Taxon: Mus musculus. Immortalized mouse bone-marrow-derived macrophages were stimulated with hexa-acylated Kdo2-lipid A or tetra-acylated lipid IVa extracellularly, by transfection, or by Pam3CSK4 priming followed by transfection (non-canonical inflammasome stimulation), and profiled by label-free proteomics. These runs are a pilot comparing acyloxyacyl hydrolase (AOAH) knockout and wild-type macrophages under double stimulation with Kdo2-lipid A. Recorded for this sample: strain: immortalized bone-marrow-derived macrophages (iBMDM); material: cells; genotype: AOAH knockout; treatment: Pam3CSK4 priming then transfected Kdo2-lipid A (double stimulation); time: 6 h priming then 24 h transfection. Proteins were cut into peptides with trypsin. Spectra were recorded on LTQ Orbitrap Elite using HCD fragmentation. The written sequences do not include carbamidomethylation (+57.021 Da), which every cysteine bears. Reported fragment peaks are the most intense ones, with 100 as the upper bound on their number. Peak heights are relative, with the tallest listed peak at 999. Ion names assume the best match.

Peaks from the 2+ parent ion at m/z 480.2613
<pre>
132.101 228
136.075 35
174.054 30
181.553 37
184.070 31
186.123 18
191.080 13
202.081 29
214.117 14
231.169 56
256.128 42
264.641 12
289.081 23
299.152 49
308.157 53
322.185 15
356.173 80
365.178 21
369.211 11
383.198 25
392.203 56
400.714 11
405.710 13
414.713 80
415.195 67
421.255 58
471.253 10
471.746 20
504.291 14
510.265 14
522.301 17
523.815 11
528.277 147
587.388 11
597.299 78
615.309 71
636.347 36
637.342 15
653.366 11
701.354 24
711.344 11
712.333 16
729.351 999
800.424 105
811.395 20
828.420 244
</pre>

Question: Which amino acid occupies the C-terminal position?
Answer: L/I (leucine or isoleucine).

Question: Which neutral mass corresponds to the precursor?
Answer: With 1.00728 as the proton mass, (m/z − 1.00728) × 2 = 958.508 Da.

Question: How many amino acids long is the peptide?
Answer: Number of residues: 8.

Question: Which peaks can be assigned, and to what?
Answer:
ion	m/z
y1 +L	132.10
y2 +V	231.17
b3 +REE	415.20
b4 +L	528.28
b4^2	264.64
b5 +S	615.31
b5^2	308.16
b6 +N	729.35
b6^2	365.18
b7 +V	828.42
b7^2	414.71
b4-H2O	510.27
b4-NH3^2	256.13
b5-H2O	597.30
b5-H2O^2	299.15
b6-H2O	711.34
b6-H2O^2	356.17
b7-NH3	811.40
b7-H2O^2	405.71
a6	701.35
a7	800.42
p-H2O^2	471.25
p-NH3^2	471.75
int(SN-H2O)	184.07
int(NV-CO)	186.12
int(SN)	202.08
int(NV)	214.12

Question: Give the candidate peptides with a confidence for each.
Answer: REELSNVL, probability 98%

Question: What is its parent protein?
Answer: Large ribosomal subunit protein eL36 (Rpl36, P47964), residues 87 to 94.

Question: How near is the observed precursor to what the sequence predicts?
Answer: The calculated m/z comes out at 480.2615, for an error of -0.3 ppm.

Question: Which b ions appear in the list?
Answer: b3, b4, b5, b6 and b7.